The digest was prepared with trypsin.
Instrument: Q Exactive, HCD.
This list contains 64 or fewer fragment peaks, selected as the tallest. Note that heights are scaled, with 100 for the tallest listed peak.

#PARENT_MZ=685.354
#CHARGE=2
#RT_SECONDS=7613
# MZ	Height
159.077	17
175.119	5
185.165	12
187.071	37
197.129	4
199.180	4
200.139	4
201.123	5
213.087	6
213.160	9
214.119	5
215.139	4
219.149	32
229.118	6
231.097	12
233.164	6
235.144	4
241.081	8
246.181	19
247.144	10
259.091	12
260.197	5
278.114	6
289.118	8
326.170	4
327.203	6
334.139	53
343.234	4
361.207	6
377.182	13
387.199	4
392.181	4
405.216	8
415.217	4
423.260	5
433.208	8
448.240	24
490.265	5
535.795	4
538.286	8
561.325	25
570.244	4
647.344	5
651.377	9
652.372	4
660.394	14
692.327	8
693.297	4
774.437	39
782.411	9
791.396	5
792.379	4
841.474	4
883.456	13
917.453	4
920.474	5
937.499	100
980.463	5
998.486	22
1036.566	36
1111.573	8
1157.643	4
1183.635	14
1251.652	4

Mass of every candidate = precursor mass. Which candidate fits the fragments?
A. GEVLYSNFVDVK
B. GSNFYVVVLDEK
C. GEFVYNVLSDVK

Option C.

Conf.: 99%
Peaks accounted for: y_2 246.18 | y_3 361.21 | y_4 448.24 | y_5 561.33 | y_6 660.39 | y_7 774.44 | y_8 937.50 | y_9 1036.57 | y_10 1183.64 | b_2 187.07 | b_3 334.14 | b_4 433.21 | y_8-NH3 920.47 | a_2 159.08 | a_4 405.22 | internal-VL-CO 185.17 | internal-LS 201.12 | internal-VL 213.16 | internal-NV 214.12 | internal-FV-CO 219.15 | internal-FV 247.14 | internal-YN 278.11 | internal-NVL 327.20 | internal-VYN 377.18 | internal-VLSD 415.22 | internal-YNVL 490.27